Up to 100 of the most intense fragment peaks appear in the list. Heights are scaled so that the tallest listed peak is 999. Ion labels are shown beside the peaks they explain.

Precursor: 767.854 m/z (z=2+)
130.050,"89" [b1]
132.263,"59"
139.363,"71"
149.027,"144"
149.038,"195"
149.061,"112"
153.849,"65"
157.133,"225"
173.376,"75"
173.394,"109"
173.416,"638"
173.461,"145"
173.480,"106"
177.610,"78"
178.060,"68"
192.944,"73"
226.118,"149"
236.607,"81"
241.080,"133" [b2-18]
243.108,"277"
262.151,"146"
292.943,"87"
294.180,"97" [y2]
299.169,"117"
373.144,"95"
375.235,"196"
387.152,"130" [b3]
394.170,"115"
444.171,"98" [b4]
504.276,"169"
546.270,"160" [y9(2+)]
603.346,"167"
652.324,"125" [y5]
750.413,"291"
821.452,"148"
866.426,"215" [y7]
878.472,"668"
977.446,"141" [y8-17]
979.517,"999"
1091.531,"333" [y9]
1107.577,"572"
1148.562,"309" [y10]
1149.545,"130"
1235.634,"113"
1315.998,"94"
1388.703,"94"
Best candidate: (+27.99)-TEQGPQVDETQFK - 90%
Molecular formula: C65H99N17O26 | Calculated monoisotopic mass: 1533.6947 Da | Intensity explained: 21% | Backbone bonds with an ion: 6 of 12 | From protein: Aldehyde dehydrogenase, mitochondrial (Aldh2, P47738) | Position in protein: 358-370 | Neutral mass: 1533.693 Da | Order taken from the database: E2-Q3, P5-Q6, V7-D8, E9-Q11, F12-K13

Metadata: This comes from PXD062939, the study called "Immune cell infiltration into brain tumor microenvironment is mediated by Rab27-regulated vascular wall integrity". The biological material was derived from Mus musculus. Brains digested with collagenase/dispase, Percoll cleanup, anti-CD31-APC FACS sorting into RIPA lysis buffer; label-free LC-MS/MS on Orbitrap Fusion (MS1 120k, HCD MS2 15k), Mascot search, Scaffold spectral counting. Conditions of this sample: genotype: Rab27a/b double heterozygous; time: 3 months of age. The sample was digested using trypsin. The measurements were made on Orbitrap Fusion.